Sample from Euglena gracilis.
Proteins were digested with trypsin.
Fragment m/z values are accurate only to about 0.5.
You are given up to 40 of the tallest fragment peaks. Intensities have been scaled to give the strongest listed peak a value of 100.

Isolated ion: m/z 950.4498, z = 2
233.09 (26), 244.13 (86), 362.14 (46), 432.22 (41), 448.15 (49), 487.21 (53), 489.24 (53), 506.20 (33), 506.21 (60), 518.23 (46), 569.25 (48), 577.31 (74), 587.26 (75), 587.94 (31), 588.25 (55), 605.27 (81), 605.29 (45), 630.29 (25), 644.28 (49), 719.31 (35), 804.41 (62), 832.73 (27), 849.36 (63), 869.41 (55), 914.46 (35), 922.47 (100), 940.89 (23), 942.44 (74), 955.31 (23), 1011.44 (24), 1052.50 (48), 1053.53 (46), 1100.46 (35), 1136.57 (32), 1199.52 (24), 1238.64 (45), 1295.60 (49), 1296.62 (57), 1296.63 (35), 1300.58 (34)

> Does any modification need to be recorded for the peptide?
No modification to report.

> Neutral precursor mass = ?
It is 1898.885 Da, since (m/z − 1.00728) × 2 gives that value.

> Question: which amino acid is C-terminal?
Lysine (K).

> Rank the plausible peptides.
GSPYTVGGEYSTTLQDPK
Match confidence: confident, 99%
Competing matches: none in contention

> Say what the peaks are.
244.13  y2
487.21  y4
506.21  b5
577.31  a6
587.26  b6-H2O
605.27  b6
644.28  b7-H2O
719.31  b8
1011.44  b10
1052.50  y9
1199.52  b12
1238.64  y11
1295.60  y12
1300.58  b13

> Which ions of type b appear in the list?
b5, b6, b8, b10, b12 and b13.

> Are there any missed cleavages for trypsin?
Missed sites: 0.

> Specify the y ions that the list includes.
y2, y4, y9, y11 and y12.